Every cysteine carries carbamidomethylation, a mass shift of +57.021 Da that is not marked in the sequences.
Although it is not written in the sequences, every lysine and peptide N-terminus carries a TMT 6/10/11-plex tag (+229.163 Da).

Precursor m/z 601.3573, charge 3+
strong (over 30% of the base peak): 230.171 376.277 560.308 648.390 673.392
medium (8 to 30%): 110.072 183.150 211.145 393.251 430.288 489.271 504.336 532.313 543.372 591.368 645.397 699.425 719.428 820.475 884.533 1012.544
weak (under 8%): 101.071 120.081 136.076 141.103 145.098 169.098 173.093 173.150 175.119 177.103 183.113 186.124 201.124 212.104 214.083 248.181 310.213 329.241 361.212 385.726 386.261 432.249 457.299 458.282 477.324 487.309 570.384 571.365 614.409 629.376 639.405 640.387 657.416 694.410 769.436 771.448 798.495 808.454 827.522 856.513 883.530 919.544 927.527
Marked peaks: 376.28 is y1 +K; 504.34 is y2 +Q; 591.37 is y3 +S; 648.39 is y4 +G; 719.43 is y5 +A; 820.48 is y6 +T; 919.54 is y7 +V; 361.21 is b1 +M; 432.25 is b2 +A; 489.27 is b3 +G; 560.31 is b4 +A; 673.39 is b5 +I; 883.53 is b7 +PL; 487.31 is y2-NH3; 532.31 is a4; 645.40 is a5; 145.10 is internal TA-CO; 173.09 is internal TA; 183.11 is internal VT-H2O; 183.15 is internal IP-CO; 201.12 is internal VT; 211.15 is internal IP; 310.21 is internal PLV; 101.07 is Imm-Q; 230.17 is cleaved tag
Top hit: MAGAIPLVTAGSQK
Assignment confidence: high, 99%
Modified residues: only the fixed ones
Precursor mass error: -2.0 ppm
Intensity explained: 68%
Cleavages seen: 12 of 13
Protein match: Quinone oxidoreductase PIG3 (TP53I3, Q53FA7)
Precursor neutral mass: 1801.050 Da
Order not fixed by the main ion series: P6-L7

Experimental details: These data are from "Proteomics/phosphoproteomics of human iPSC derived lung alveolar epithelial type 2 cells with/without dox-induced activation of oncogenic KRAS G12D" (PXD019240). Sample source (organism): Homo sapiens. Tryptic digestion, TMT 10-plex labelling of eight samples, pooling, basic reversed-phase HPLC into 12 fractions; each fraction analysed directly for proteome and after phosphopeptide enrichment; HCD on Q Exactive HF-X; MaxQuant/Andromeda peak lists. The sample: strain: iPSC line with NKX2-1 GFP and SFTPC tdTomato reporters; material: iPSC-derived alveolar epithelial type 2 cells; genotype: doxycycline-inducible KRAS G12D in AAVS1; extract: whole proteome; tmt mix: doxycycline vs vehicle. Enzyme used for proteolysis: trypsin. The instrument was Q Exactive HF-X. Multiply charged fragments may be listed at their singly charged m/z, since the data were charge-deconvoluted.